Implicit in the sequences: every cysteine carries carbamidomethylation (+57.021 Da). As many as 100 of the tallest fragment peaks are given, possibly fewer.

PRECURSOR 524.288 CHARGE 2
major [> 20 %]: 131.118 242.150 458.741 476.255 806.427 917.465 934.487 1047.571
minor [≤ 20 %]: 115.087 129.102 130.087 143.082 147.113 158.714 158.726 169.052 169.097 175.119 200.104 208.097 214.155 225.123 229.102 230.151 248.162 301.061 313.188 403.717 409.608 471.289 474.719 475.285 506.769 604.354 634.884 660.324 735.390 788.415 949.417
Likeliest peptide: IQAMKPMTK
Estimated probability: 99%
Modified residues: none | Monoisotopic mass: 1046.5617 Da | Cleavages seen: 7 of 8 | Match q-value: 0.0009 | From protein: ADP-ribosylation factor-like protein 6-interacting protein 4 (ARL6IP4, Q66PJ3) | Position in protein: 166-174 | Organism: Homo sapiens | Order not fixed by the main ion series: P6-M7
Peak assignments:
* 129.102 = y1-H2O
* 130.087 = y1-NH3
* 147.113 = y1
* 200.104 = int(QA)
* 214.155 = a2
* 225.123 = b2-NH3
* 229.102 = int(PM)
* 230.151 = y2-H2O
* 242.150 = b2
* 248.162 = y2
* 313.188 = b3
* 403.717 = y7²⁺
* 458.741 = y8-H2O²⁺
* 476.255 = y4
* 604.354 = y5
* 735.390 = y6
* 788.415 = y7-H2O
* 806.427 = y7
* 917.465 = y8-NH3
* 934.487 = y8
* 1047.571 = prec

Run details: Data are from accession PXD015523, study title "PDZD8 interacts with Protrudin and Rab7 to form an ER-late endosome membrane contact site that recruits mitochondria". Taxonomy: Homo sapiens. Recorded for this sample: strain: HCT116; material: cells; treatment: DSP crosslinking; extract: immunoprecipitation, on-bead tryptic digest. Proteins were cut into peptides with trypsin. Measured on Q Exactive Plus. The software merged each recognised isotope cluster into one peak at charge 1.